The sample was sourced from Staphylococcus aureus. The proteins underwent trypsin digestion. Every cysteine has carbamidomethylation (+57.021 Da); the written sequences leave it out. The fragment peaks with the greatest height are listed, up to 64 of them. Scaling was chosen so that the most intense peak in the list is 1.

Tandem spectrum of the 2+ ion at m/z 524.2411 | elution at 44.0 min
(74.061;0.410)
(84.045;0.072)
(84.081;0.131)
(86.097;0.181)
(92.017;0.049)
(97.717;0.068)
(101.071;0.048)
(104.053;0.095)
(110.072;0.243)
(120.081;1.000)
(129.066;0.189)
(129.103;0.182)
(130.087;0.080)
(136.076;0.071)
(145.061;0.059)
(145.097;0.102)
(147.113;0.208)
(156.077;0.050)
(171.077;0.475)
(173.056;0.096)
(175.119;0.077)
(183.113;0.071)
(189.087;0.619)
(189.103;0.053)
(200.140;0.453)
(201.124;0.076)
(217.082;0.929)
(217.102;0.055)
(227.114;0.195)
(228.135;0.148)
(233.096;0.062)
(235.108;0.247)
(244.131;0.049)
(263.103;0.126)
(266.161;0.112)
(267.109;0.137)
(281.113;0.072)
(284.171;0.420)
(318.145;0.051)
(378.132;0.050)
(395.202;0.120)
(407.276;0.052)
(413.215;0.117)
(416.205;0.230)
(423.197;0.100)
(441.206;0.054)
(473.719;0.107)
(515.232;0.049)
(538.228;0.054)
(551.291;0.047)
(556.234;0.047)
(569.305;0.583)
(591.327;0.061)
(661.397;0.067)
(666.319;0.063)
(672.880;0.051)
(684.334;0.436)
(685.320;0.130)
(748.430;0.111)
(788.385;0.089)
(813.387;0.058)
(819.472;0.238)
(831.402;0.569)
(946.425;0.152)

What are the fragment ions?
y1 +K 147.113 | y2 +H 284.171 | y3 +E 413.215 | y5 +GV 569.305 | y6 +D 684.334 | y7 +F 831.402 | y7++ 416.205 | y8 +D 946.425 | y8++ 473.719 | b2 +TD 217.082 | y1-H2O 129.103 | y1-NH3 130.087 | y2-H2O 266.161 | y3-H2O 395.202 | y5-H2O 551.291 | y6-H2O 666.319 | y7-H2O 813.387 | a1 74.061 | a2 189.087 | p-H2O++ 515.232 | internal DG-CO 145.061 | internal DG 173.056 | internal DF-CO 235.108 | internal DF 263.103 | internal EH 267.109 | internal DFD 378.132 | internal GVEH 423.197 | immonium E-H2O 84.045 | immonium K-NH3 84.081 | immonium H 110.072 | immonium F 120.081

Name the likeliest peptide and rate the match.
TDFDGVEHK
Certainty: near certain, 99%

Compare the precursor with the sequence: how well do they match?
Theoretical m/z = 524.2407, thus error = +0.7 ppm.

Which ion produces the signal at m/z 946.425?
The ion observed at m/z 946.425 is y8. It represents the last 8 residues (DFDGVEHK), charge 1+.